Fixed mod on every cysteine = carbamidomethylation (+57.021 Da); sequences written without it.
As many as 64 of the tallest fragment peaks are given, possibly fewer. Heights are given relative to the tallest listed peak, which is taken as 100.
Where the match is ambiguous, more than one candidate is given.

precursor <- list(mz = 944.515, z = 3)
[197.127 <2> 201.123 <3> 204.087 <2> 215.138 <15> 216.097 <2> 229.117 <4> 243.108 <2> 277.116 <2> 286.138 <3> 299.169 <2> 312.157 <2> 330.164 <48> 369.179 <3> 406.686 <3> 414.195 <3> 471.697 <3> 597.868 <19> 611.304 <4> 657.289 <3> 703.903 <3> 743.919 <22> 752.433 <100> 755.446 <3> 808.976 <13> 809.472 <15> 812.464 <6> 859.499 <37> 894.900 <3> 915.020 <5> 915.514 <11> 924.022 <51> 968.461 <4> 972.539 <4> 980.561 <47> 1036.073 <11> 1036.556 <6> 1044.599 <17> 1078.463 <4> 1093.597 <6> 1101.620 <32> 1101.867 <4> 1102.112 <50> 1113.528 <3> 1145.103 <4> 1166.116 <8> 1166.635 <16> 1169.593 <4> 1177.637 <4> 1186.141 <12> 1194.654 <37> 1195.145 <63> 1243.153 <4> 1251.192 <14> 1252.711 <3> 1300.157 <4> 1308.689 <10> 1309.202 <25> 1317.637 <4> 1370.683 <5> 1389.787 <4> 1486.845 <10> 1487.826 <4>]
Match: TLDLGENQLETLPPDLLRGPLQLER at M+1
Assignment confidence: strong
Could also be: none found
PTMs: none; Molecular formula: C124H208N34O41; Calculated mass: 2829.5236 Da; Matched intensity: 88%; Backbone bonds with an ion: 15 of 24; Source protein: Leucine-rich alpha-2-glycoprotein (LRG1, P02750); Location: 192-216; Species: Homo sapiens; Precursor neutral mass: 2830.523 Da (M+1 peak)
Peak labels: b2-H2O 197.127 | int(LD-CO) 201.123 | b2 215.138 | int(LD) 229.117 | int(NQ) 243.108 | int(DLG) 286.138 | b3-H2O 312.157 | b3 330.164 | int(LGEN) 414.195 | y10 2+ 597.868 | b6-H2O 611.304 | y12 2+ 703.903 | y13-NH3 2+ 743.919 | y13 2+ 752.433 | y6 755.446 | y14 2+ 808.976 | y14 2+ 13C 809.472 | y7 812.464 | y15 2+ 859.499 | y16-H2O 2+ 915.020 | y16-NH3 2+ 915.514 | y16 2+ 924.022 | y17 2+ 980.561 | y18-NH3 2+ 1036.073 | y18 2+ 1044.599 | y19 2+ 1101.620 | y19 2+ 13C 1102.112 | b10 1113.528 | y20 2+ 1166.116 | y21-NH3 2+ 1186.141 | y21 2+ 1194.654 | y21 2+ 13C 1195.145 | y22 2+ 1251.192 | y23 2+ 1308.689 | y23 2+ 13C 1309.202 | y12-NH3 1389.787 | y13-NH3 1486.845

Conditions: The sample was sourced from Homo sapiens. Sample details: material: urine; method: MStern blot, Q Exactive, 75 min gradient, DDA. enzyme=trypsin. How were the ions fragmented? By HCD.